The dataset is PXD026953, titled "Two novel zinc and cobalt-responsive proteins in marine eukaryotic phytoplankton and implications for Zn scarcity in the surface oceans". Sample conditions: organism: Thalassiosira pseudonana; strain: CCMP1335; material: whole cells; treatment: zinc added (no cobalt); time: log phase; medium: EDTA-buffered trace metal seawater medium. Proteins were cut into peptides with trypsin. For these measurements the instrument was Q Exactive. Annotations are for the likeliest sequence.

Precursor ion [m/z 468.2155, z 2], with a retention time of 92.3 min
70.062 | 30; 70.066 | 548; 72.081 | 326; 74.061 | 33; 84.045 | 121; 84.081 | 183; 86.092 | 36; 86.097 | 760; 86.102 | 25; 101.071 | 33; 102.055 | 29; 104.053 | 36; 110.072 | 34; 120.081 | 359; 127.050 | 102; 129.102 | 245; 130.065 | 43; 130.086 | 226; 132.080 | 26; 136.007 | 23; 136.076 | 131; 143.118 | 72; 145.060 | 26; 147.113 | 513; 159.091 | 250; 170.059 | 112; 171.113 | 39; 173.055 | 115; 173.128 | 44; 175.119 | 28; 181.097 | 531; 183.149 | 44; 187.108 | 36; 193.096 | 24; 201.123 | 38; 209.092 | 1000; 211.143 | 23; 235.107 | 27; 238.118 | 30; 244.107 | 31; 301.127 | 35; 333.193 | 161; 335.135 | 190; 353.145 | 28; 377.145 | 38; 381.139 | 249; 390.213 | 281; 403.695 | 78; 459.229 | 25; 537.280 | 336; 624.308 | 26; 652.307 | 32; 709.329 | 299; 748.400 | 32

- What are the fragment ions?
  * 147.113 = y1 +K
* 333.193 = y2 +W
* 390.213 = y3 +G
* 537.280 = y4 +F
* 652.307 = y5 +D
* 709.329 = y6 +G
* 403.695 = y7++ +P
* 129.102 = y1-H2O
* 130.086 = y1-NH3
* 209.092 = b2-H2O
* 381.139 = b4-H2O
* 102.055 = a1
* 145.060 = internal-GD-CO
* 173.055 = internal-GD
* 244.107 = internal-GW
* 377.145 = internal-GDFG
* 70.066 = P immonium
* 84.045 = E-H2O immonium
* 84.081 = K-NH3 immonium
* 120.081 = F immonium
* 159.091 = W immonium

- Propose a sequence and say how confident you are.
  EPGDFGWK 99%

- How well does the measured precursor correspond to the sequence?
  The error is -2.2 ppm relative to the theoretical m/z of 468.2165.

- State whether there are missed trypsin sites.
  None were missed.

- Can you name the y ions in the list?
  y1, y2, y3, y4, y5, y6 and y7.